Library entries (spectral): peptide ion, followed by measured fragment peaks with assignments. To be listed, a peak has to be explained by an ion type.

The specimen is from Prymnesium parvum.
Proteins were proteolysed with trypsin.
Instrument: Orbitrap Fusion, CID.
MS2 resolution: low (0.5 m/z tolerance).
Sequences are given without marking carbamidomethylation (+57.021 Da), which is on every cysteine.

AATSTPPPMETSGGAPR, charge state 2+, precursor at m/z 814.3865
272.15   3.1% "y2"
313.22   2.2% "b4-H2O"
414.24   21.6% "b5-H2O"
415.31   2.4% "b5-H2O isotope"
432.14   12.4% "b5"
433.07   1.3% "b5 isotope"
598.82   48.3% "y12++"
805.34   4.9% "precursor-H2O++"
1099.64   8.3% "y11"
1100.65   2.8% "y11 isotope"
1196.62   100.0% "y12"
1197.66   47.5% "y12 isotope"
1297.67   2.8% "y13"
Certainty: 99%

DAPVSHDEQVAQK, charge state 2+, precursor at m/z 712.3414
284.16   10.2% "b3"
346.22   19.9% "y3"
470.30   11.4% "b5"
490.20   15.1% "b9++"
619.30   100.0% "y11++"
654.83   38.5% "y12++"
702.37   7.2% "y6"
703.32   94.9% "precursor-H2O++"
722.38   8.5% "b7"
851.29   7.2% "b8"
954.40   20.0% "y8"
955.47   9.4% "y8 isotope"
979.34   11.2% "b9"
1041.44   34.4% "y9"
1078.45   15.9% "b10"
1140.57   18.3% "y10"
1141.65   6.5% "y10 isotope"
1149.47   8.6% "b11"
Certainty: 99%